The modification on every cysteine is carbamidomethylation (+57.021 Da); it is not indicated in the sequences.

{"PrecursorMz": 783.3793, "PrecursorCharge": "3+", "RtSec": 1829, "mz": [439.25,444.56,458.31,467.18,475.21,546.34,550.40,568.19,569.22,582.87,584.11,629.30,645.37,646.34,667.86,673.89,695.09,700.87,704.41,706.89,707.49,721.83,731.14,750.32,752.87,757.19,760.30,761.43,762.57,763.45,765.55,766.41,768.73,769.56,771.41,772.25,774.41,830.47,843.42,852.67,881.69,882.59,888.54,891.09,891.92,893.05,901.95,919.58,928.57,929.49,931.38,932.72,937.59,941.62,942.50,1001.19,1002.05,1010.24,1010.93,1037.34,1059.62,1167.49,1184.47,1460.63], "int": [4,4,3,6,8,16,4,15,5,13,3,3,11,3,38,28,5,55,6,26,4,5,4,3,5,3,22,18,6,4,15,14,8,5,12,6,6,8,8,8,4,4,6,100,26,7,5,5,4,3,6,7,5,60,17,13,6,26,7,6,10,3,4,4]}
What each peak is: y4+ 475.21 | y5+ 546.34 | y6+ 645.37 | y7+ 760.30 | y8+ 888.54 | y10++ 582.87 | y12++ 704.41 | y13++ 768.73 | y15++ 891.09 | y16++ 941.62 | y17++ 1010.24 | y17+++ 673.89 | y18++ 1059.62 | y18+++ 706.89 | b4+ 467.18 | b5+ 568.19 | b10+ 1184.47 | b12+ 1460.63 | b14++ 852.67 | b15++ 901.95 | b16++ 937.59 | y4-NH3+ 458.31 | y17-H2O++ 1001.19 | y17-H2O+++ 667.86 | y18-H2O+++ 700.87 | b10-NH3+ 1167.49 | b14-H2O++ 843.42 | b5+ isotope 569.22 | y6+ isotope 646.34
Peptide call: TEVHTPFEQDFEKDVAATQR [99%]
Monoisotopic mass: 2347.1081 Da | Mass error: +3.4 ppm | Share of listed intensity explained: 68% | Bonds covered: 12 of 19 | Organism: Mycobacterium tuberculosis | Precursor neutral mass: 2347.116 Da | Order taken from the database: T1-E2, P6-F7, Q9-D10, F11-E12, A17-R20

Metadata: Taxonomy: Mycobacterium tuberculosis variant bovis BCG. Sample conditions: strain: BCG; material: membrane vesicles; extract: SDS-PAGE in-gel tryptic digest. The enzyme used for digestion was trypsin. Instrument: LTQ Orbitrap Velos Pro. Expect fragment mass errors of up to 0.5 m/z.